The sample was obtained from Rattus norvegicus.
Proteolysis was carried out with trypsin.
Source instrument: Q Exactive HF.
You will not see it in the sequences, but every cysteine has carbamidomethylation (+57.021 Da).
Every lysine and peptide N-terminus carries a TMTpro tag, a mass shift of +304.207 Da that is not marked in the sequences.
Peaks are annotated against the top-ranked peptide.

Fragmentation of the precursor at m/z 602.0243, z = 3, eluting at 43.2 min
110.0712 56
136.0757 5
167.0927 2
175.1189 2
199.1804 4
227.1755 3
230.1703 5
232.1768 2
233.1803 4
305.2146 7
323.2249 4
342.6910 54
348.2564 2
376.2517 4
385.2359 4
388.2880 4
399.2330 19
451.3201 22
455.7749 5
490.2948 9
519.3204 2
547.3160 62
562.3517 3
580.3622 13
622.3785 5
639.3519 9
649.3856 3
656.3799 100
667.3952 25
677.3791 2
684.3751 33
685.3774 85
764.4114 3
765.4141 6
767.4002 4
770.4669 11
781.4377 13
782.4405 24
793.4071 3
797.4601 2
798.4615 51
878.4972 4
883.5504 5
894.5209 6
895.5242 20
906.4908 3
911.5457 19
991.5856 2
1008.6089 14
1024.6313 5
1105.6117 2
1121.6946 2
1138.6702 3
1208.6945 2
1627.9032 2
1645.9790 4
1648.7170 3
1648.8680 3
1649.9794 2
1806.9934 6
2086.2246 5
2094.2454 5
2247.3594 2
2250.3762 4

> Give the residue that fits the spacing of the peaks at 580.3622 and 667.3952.
gap=87.0330; residue=serine (S); residue mass=87.0320

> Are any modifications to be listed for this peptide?
No, none.

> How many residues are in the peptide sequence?
The peptide is 11 residues long.

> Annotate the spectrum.
451.3201 (y(1)); 580.3622 (y(2)); 667.3952 (y(3)); 781.4377 (y(4)); 894.5209 (y(5)); 376.2517 (b(1)); 490.2948 (b(2)); 547.3160 (b(3)); 684.3751 (b(4)); 342.6910 (b(4)++); 797.4601 (b(5)); 399.2330 (b(5)++); 455.7749 (b(6)++); 677.3791 (b(10)++); 562.3517 (y(2)-H2O); 649.3856 (y(3)-H2O); 764.4114 (y(4)-NH3); 348.2564 (a(1)); 519.3204 (a(3)); 656.3799 (a(4)); 199.1804 (internal-LL-CO); 227.1755 (internal-LL); 110.0712 (Imm-H); 305.2146 (tag ion)

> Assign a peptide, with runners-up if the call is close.
ANGHLLLNSEK
How sure: firm, 99%

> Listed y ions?
y1, y2, y3, y4 and y5.